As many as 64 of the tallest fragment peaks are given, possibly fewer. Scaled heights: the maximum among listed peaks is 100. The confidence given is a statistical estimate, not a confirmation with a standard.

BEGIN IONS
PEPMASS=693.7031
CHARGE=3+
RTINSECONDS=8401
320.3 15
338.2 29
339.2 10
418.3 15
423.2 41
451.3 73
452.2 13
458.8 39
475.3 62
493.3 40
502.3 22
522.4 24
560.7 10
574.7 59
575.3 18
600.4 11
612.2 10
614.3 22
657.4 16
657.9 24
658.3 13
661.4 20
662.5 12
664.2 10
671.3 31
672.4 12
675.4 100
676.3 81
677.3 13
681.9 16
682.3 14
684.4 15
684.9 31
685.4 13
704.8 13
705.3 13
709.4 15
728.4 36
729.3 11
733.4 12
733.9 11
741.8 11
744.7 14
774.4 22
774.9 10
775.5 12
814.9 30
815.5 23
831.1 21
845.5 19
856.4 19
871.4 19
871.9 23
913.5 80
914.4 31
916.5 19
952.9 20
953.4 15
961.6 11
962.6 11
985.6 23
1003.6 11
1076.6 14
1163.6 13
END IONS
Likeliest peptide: [+304.2071]-LWAVAASYGQGGYLYR
Confidence: very high, 99%
Molecular formula: C92[13C]7H144N22[15N]2O25 | Monoisotopic mass: 2078.0910 Da | Mass error: -1.7 ppm | Intensity explained: 53% | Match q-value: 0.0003 | Protein match: RNA polymerase II-associated protein 1 (RPAP1, Q9BWH6) | Position in protein: 677-692 | Organism: Homo sapiens | Measured neutral mass: 2078.087 Da
What each peak is: y2 338.2; b1 418.3; y3 451.3; y3 isotope 452.2; b6++ 458.8; b8-H2O++ 574.7; y4 614.3; b3-H2O 657.4; y5 671.3; y5 isotope 672.4; b3 675.4; b11++ 705.3; y6 728.4; y6 isotope 729.3; b12++ 733.4; b4 774.4; b13++ 814.9; b5 845.5; y7 856.4; b14++ 871.9; y8 913.5; y8 isotope 914.4; b6 916.5; b15++ 952.9; b7-H2O 985.6; b7 1003.6; y9 1076.6; y10 1163.6

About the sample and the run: The biological source of the sample is Homo sapiens. Sample details: strain: Ramos; material: cells; extract: streptavidin enrichment of probe-labelled proteins (protein-directed ABPP); method: TMT multiplex, MS3, Orbitrap; multiplexed conditions: DMSO or competitors FWG-1A, FWG-1B, FWG-2A, FWG-2B (50 µM, 3 h) followed by alkyne probes FWG-3A, FWG-3B, FWG-4A, FWG-4B (10 µM, 1 h); fraction: 03. Proteolytic enzyme: trypsin. Fragmentation type: CID. Fragments were measured at unit resolution, so match them within 0.5 m/z.